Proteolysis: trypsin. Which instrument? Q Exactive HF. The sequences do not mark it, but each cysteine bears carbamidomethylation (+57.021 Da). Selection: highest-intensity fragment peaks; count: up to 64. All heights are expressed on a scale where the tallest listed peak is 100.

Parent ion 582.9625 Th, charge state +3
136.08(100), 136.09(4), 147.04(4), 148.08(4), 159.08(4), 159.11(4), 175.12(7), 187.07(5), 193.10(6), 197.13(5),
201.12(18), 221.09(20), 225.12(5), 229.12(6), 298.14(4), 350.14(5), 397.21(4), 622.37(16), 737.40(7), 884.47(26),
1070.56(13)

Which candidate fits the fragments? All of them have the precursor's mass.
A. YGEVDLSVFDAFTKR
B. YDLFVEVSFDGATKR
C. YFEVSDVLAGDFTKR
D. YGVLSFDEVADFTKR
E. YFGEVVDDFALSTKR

A
b and y ion matches: 7 for A, 1 for B, 1 for C, 3 for D and 1 for E.

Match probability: 99%
Annotation: 136.08 (immonium Y), 159.08 (int(GE-CO)), 175.12 (y1), 187.07 (int(GE)), 193.10 (a2), 201.12 (int(LS)), 221.09 (b2), 229.12 (int(EV)), 350.14 (b3), 622.37 (y5), 737.40 (y6), 884.47 (y7), 1070.56 (y9)